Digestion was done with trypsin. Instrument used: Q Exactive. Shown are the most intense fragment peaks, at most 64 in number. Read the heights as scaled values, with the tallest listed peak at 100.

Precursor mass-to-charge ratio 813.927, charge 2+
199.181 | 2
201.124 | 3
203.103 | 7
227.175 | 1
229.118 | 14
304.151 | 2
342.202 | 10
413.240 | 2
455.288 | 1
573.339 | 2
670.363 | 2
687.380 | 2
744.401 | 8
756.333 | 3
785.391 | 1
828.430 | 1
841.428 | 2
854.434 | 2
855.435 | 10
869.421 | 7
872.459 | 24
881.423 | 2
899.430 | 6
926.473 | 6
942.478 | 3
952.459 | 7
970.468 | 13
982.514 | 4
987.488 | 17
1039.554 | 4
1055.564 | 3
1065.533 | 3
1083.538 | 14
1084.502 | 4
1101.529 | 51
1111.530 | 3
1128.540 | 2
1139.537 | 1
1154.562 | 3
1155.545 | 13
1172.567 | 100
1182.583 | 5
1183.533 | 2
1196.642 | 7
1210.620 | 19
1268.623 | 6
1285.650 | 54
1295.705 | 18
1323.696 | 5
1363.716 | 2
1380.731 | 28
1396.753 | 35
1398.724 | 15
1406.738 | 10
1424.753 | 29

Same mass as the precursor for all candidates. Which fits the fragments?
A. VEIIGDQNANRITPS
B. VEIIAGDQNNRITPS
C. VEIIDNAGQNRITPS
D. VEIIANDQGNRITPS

Option D.

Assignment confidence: confident
Annotation: y2+ at 203.10 | y3+ at 304.15 | y5+ at 573.34 | y6+ at 687.38 | y7+ at 744.40 | y8+ at 872.46 | y9+ at 987.49 | y10+ at 1101.53 | y11+ at 1172.57 | y12+ at 1285.65 | y13+ at 1398.72 | b2+ at 229.12 | b3+ at 342.20 | b4+ at 455.29 | b11+ at 1210.62 | b12+ at 1323.70 | b13+ at 1424.75 | y8-NH3+ at 855.44 | y9-NH3+ at 970.47 | y10-NH3+ at 1084.50 | y11-H2O+ at 1154.56 | y11-NH3+ at 1155.55 | y12-NH3+ at 1268.62 | y13-H2O+ at 1380.73 | b13-H2O+ at 1406.74 | a2+ at 201.12 | a12+ at 1295.71 | a13+ at 1396.75 | int. II-CO at 199.18 | int. II at 227.18